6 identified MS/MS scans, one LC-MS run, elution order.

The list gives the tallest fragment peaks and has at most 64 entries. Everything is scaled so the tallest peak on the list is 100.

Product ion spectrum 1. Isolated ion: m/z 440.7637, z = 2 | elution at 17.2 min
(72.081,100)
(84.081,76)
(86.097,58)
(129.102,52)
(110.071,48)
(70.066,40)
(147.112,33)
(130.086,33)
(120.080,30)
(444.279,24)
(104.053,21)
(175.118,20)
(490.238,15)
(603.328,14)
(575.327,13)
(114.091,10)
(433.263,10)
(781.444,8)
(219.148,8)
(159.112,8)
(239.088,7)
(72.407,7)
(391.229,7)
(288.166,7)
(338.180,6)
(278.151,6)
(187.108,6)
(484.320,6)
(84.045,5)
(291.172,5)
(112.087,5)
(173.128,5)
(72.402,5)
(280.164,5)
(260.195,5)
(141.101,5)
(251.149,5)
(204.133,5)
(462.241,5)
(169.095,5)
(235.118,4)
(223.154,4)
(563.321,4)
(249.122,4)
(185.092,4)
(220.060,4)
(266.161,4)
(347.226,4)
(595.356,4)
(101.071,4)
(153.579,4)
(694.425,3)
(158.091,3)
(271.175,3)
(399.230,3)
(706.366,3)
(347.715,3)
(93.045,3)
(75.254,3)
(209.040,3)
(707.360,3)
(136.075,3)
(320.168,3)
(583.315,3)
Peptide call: VSLHPSIK
P(correct): 99%
Peak annotations:
(72.081,100) immonium V
(84.081,76) immonium K-NH3
(86.097,58) immonium L/I
(129.102,52) y1-H2O+
(110.071,48) immonium H
(70.066,40) immonium P
(147.112,33) y1+
(130.086,33) y1-NH3+
(120.080,30) none
(444.279,24) y4+
(104.053,21) none
(175.118,20) none
(490.238,15) none
(603.328,14) none
(575.327,13) none
(114.091,10) none
(433.263,10) none
(781.444,8) none
(219.148,8) none
(159.112,8) a2+
(239.088,7) none
(72.407,7) none
(391.229,7) y7++
(288.166,7) none
(338.180,6) internal SLH
(278.151,6) none
(187.108,6) b2+
(484.320,6) none
(84.045,5) none
(291.172,5) y5++
(112.087,5) none
(173.128,5) none
(72.402,5) none
(280.164,5) none
(260.195,5) y2+
(141.101,5) none
(251.149,5) internal LH
(204.133,5) none
(462.241,5) none
(169.095,5) b2-H2O+
(235.118,4) internal HP
(223.154,4) internal LH-CO
(563.321,4) y5-H2O+
(249.122,4) none
(185.092,4) internal PS
(220.060,4) none
(266.161,4) none
(347.226,4) y3+
(595.356,4) none
(101.071,4) none
(153.579,4) none
(694.425,3) y6+
(158.091,3) none
(271.175,3) none
(399.230,3) none
(706.366,3) none
(347.715,3) y6++
(93.045,3) none
(75.254,3) none
(209.040,3) none
(707.360,3) none
(136.075,3) none
(320.168,3) internal SLH-H2O
(583.315,3) none

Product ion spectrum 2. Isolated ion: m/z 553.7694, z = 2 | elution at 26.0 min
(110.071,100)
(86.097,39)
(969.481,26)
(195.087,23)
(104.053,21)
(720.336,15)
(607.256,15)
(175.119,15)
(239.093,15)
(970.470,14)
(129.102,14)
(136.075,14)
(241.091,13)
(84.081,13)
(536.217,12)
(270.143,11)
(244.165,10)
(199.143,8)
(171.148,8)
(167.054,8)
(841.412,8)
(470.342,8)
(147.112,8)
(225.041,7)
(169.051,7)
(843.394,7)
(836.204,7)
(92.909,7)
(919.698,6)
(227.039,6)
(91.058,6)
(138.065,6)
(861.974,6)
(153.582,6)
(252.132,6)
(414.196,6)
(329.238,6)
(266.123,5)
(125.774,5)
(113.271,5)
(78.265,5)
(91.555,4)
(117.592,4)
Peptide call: HGATSIMAYR
P(correct): 90%
Peak annotations:
(110.071,100) immonium H
(86.097,39) immonium L/I
(969.481,26) y9+
(195.087,23) b2+
(104.053,21) immonium M
(720.336,15) none
(607.256,15) none
(175.119,15) y1+
(239.093,15) none
(970.470,14) none
(129.102,14) none
(136.075,14) immonium Y
(241.091,13) none
(84.081,13) none
(536.217,12) none
(270.143,11) none
(244.165,10) none
(199.143,8) none
(171.148,8) none
(167.054,8) none
(841.412,8) y7+
(470.342,8) none
(147.112,8) none
(225.041,7) none
(169.051,7) none
(843.394,7) none
(836.204,7) none
(92.909,7) none
(919.698,6) none
(227.039,6) none
(91.058,6) none
(138.065,6) none
(861.974,6) none
(153.582,6) none
(252.132,6) none
(414.196,6) none
(329.238,6) none
(266.123,5) b3+
(125.774,5) none
(113.271,5) none
(78.265,5) none
(91.555,4) none
(117.592,4) none

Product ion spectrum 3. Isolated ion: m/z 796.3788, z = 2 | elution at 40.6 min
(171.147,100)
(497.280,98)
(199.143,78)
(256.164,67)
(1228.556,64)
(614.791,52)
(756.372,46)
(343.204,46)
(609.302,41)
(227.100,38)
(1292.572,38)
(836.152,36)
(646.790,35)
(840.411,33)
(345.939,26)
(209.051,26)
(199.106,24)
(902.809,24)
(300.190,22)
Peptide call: VVTPEYM(+15.99)FHEAPR
P(correct): 90%
Peak annotations:
(171.147,100) a2+
(497.280,98) none
(199.143,78) b2+
(256.164,67) none
(1228.556,64) none
(614.791,52) y10-CH4SO++
(756.372,46) y6+
(343.204,46) y3+
(609.302,41) y5+
(227.100,38) internal PE
(1292.572,38) y10+
(836.152,36) none
(646.790,35) y10++
(840.411,33) none
(345.939,26) none
(209.051,26) none
(199.106,24) internal TP
(902.809,24) none
(300.190,22) b3+

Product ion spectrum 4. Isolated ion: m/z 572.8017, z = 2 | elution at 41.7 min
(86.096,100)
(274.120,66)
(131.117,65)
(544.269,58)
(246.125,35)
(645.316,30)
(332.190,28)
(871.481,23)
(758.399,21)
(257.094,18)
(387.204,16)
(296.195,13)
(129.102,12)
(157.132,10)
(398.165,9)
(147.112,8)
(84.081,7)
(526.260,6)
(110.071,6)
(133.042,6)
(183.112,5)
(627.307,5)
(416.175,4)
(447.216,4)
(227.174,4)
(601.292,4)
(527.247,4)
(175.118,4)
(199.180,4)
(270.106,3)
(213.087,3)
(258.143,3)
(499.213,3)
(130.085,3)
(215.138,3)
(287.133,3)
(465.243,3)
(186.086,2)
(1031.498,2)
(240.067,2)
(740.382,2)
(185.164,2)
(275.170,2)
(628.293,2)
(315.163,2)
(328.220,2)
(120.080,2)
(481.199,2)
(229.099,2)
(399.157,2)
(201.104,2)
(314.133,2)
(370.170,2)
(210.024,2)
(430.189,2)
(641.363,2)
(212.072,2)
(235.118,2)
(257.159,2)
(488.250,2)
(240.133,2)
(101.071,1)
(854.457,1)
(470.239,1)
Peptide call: LC(+57.02)LITPDGQK
P(correct): 99%
Peak annotations:
(86.096,100) immonium L/I
(274.120,66) b2+
(131.117,65) none
(544.269,58) y5+
(246.125,35) a2+
(645.316,30) y6+
(332.190,28) y3+
(871.481,23) y8+
(758.399,21) y7+
(257.094,18) none
(387.204,16) b3+
(296.195,13) none
(129.102,12) y1-H2O+
(157.132,10) none
(398.165,9) internal PDGQ
(147.112,8) y1+
(84.081,7) immonium K-NH3
(526.260,6) y5-H2O+
(110.071,6) none
(133.042,6) immonium C(cam)
(183.112,5) none
(627.307,5) y6-H2O+
(416.175,4) none
(447.216,4) y4+
(227.174,4) internal LI
(601.292,4) none
(527.247,4) y5-NH3+
(175.118,4) none
(199.180,4) internal LI-CO
(270.106,3) internal PDG
(213.087,3) internal PD
(258.143,3) y2-NH3+
(499.213,3) none
(130.085,3) y1-NH3+
(215.138,3) internal IT
(287.133,3) none
(465.243,3) none
(186.086,2) internal GQ
(1031.498,2) none
(240.067,2) none
(740.382,2) y7-H2O+
(185.164,2) none
(275.170,2) y2+
(628.293,2) y6-NH3+
(315.163,2) y3-NH3+
(328.220,2) internal LIT
(120.080,2) none
(481.199,2) none
(229.099,2) none
(399.157,2) none
(201.104,2) none
(314.133,2) internal TPD
(370.170,2) none
(210.024,2) none
(430.189,2) y4-NH3+
(641.363,2) none
(212.072,2) none
(235.118,2) none
(257.159,2) y2-H2O+
(488.250,2) internal C(+57.02)LIT
(240.133,2) none
(101.071,1) immonium Q
(854.457,1) y8-NH3+
(470.239,1) none

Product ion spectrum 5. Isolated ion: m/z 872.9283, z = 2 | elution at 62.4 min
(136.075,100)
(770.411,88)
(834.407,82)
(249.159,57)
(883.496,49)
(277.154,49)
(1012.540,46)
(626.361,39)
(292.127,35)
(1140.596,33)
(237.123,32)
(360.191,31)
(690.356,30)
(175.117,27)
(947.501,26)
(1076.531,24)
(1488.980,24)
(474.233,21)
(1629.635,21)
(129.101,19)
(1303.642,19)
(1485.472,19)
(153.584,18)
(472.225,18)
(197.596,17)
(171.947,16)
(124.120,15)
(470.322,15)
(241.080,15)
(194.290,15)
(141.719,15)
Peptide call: YLTYQEIGSPAIM(+15.99)SR
P(correct): 90%
Peak annotations:
(136.075,100) immonium Y
(770.411,88) y8-CH4SO+
(834.407,82) y8+
(249.159,57) a2+
(883.496,49) y9-CH4SO+
(277.154,49) b2+
(1012.540,46) y10-CH4SO+
(626.361,39) y6-CH4SO+
(292.127,35) internal YQ
(1140.596,33) y11-CH4SO+
(237.123,32) none
(360.191,31) b3-H2O+
(690.356,30) y6+
(175.117,27) y1+
(947.501,26) y9+
(1076.531,24) y10+
(1488.980,24) none
(474.233,21) none
(1629.635,21) none
(129.101,19) none
(1303.642,19) none
(1485.472,19) none
(153.584,18) none
(472.225,18) none
(197.596,17) none
(171.947,16) none
(124.120,15) none
(470.322,15) none
(241.080,15) none
(194.290,15) none
(141.719,15) none

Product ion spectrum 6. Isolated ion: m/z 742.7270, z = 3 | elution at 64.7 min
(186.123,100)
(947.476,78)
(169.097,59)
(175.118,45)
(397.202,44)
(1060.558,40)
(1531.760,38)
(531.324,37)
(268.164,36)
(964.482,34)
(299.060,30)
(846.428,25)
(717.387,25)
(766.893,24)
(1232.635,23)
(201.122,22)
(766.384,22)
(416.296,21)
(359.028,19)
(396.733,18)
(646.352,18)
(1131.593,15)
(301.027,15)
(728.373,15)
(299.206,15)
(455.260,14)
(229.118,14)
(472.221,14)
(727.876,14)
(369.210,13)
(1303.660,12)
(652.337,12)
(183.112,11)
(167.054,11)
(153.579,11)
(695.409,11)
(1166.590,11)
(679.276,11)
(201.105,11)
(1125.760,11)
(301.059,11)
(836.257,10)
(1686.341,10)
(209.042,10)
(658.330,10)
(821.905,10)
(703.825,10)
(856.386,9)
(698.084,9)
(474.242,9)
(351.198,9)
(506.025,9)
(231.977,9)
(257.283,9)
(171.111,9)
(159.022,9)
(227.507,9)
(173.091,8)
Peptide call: IGKPAVEPMATALTEADDRLK
P(correct): 99%
Peak annotations:
(186.123,100) internal GK
(947.476,78) y8+
(169.097,59) internal PA
(175.118,45) none
(397.202,44) none
(1060.558,40) y9+
(1531.760,38) y14+
(531.324,37) y4+
(268.164,36) internal PAV
(964.482,34) y18++
(299.060,30) none
(846.428,25) y7+
(717.387,25) y6+
(766.893,24) none
(1232.635,23) y11+
(201.122,22) internal VE-CO
(766.384,22) y14++
(416.296,21) y3+
(359.028,19) none
(396.733,18) b8++
(646.352,18) y5+
(1131.593,15) y10+
(301.027,15) none
(728.373,15) none
(299.206,15) b3+
(455.260,14) none
(229.118,14) internal VE
(472.221,14) internal PMATA
(727.876,14) none
(369.210,13) none
(1303.660,12) y12+
(652.337,12) y12++
(183.112,11) none
(167.054,11) none
(153.579,11) none
(695.409,11) b7+
(1166.590,11) none
(679.276,11) none
(201.105,11) none
(1125.760,11) none
(301.059,11) none
(836.257,10) none
(1686.341,10) none
(209.042,10) none
(658.330,10) none
(821.905,10) y15-H2O++
(703.825,10) none
(856.386,9) none
(698.084,9) none
(474.242,9) y8++
(351.198,9) none
(506.025,9) none
(231.977,9) none
(257.283,9) none
(171.111,9) b2+
(159.022,9) none
(227.507,9) none
(173.091,8) internal AT

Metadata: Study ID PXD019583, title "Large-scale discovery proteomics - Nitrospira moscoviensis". The sample comes from Nitrospira moscoviensis. Experimental condition: run type: fraction series; strain: M-1; genome: NZ_CP011801.1; material: cells; medium: NOB mineral salts medium with nitrite; setting: membrane bioreactor, steady state; extract: soluble protein fraction, high pH reversed-phase fractionated; fraction: high pH fraction 4. Protein digestion was performed with trypsin. Instrument | Q Exactive.